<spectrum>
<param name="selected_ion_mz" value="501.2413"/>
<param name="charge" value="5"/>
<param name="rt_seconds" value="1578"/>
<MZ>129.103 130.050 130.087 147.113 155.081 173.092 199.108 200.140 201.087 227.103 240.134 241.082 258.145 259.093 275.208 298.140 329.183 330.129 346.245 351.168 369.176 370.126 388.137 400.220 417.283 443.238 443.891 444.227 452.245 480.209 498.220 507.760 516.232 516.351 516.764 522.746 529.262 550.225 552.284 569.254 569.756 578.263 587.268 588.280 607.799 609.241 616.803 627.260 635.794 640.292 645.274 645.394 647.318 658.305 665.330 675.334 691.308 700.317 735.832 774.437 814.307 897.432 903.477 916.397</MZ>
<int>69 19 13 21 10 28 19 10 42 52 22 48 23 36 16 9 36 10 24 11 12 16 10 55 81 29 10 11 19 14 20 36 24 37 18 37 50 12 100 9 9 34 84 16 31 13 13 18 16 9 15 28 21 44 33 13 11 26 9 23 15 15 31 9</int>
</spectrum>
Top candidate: KEAAEEKEEEPEAEEEEVAAKK
Chance of being right: 99%
Not ruled out: none close
Modifications: none
Formula: C104H168N26O45
Precursor error: +1.8 ppm
Bond coverage: 18 of 21
Ion assignments:
- y1, 147.113
- y2, 275.208
- y3, 346.245
- y4, 417.283
- y5, 516.351
- y6, 645.394
- y7, 774.437
- y8, 903.477
- y8^2, 452.245
- y9^2, 516.764
- y10^2, 552.284
- y11^2, 616.803
- y12^2, 665.330
- y12^3, 443.891
- b2, 258.145
- b3, 329.183
- b4, 400.220
- b5, 529.262
- b6, 658.305
- b9^2, 522.746
- b10^2, 587.268
- b11^2, 635.794
- b12^2, 700.317
- b13^2, 735.832
- y1-H2O, 129.103
- y1-NH3, 130.087
- y8-H2O^2, 443.238
- y9-H2O^2, 507.760
- y11-H2O^2, 607.799
- b2-H2O, 240.134
- b6-H2O, 640.292
- b8-H2O, 897.432
- b10-H2O^2, 578.263
- b12-H2O^2, 691.308
- internal-EA-CO, 173.092
- internal-EP-CO, 199.108
- internal-AK, 200.140
- internal-EA, 201.087
- internal-EP, 227.103
- internal-EE-H2O, 241.082
- internal-EE, 259.093
- internal-PEA, 298.140
- internal-AEE, 330.129
- internal-EEE-H2O, 370.126
- internal-EEE, 388.137
- internal-EEKE, 516.232
- y12^3 isotope, 444.227

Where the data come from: Sample origin: Homo sapiens. Protease for the digest: trypsin. Which fragmentation method? HCD.